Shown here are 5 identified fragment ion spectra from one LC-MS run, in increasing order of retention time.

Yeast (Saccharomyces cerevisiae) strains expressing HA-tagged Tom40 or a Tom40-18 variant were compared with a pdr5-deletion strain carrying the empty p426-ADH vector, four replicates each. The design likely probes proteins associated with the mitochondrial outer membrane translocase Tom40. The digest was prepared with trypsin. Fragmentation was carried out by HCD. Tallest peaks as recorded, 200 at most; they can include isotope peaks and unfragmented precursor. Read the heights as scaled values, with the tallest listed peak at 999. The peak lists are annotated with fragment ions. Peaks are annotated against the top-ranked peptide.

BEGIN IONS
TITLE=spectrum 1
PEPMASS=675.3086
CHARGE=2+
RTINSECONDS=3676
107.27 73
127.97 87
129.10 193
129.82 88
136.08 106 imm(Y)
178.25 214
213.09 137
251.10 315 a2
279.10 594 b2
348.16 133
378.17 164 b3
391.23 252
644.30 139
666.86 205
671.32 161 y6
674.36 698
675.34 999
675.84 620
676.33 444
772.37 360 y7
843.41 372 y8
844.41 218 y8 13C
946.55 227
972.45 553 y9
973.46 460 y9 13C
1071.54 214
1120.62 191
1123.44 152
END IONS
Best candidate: DYVEATANSHSR
ID confidence: high

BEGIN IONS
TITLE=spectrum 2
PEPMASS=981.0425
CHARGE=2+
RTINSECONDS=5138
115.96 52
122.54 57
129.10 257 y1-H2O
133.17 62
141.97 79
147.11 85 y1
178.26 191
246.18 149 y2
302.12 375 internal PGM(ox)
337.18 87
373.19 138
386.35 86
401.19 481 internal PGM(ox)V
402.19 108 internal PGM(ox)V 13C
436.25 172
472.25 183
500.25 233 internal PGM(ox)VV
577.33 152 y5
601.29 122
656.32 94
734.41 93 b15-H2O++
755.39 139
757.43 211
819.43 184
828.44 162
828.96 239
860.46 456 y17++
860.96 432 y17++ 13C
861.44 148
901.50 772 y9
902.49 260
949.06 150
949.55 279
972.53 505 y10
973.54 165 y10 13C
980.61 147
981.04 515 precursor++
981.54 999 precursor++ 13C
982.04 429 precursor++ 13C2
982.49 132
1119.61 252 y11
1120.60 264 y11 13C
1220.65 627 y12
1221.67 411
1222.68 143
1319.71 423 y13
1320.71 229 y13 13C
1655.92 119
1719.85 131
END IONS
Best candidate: IKPGM(ox)VVTFAPAGVTTEVK
ID confidence: very high

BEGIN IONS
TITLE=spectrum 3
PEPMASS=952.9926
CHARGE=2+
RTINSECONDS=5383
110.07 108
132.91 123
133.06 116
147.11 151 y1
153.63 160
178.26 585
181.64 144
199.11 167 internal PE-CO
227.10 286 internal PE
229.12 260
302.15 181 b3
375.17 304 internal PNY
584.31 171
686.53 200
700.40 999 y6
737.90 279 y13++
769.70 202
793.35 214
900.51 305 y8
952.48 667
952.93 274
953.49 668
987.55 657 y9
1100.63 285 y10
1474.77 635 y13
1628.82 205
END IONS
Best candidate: FGPEPNYISSLPNQTLK
ID confidence: high

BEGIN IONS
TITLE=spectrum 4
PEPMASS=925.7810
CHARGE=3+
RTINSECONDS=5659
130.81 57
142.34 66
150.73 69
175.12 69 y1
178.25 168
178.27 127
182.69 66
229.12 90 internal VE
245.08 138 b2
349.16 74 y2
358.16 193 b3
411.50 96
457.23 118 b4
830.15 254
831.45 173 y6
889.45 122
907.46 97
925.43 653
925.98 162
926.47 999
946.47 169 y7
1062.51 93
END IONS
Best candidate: DEIVLSGNSVEDVSQNAADLQQIC[+71.0371]R at M+1
ID confidence: high

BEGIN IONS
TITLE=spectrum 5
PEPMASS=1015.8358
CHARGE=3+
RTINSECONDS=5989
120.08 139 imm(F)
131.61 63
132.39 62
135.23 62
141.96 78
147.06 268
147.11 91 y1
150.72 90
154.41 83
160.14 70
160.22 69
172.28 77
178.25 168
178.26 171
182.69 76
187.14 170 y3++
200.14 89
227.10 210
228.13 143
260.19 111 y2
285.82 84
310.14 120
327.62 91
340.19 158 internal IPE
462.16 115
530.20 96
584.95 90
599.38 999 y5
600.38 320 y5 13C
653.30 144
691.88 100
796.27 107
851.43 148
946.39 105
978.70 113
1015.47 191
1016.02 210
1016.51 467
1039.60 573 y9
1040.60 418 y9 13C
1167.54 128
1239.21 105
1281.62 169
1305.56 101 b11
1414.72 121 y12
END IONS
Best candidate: TIC[+71.0371]PDVENSQFVVQSNC[+71.0371]PETIPEILK
ID confidence: high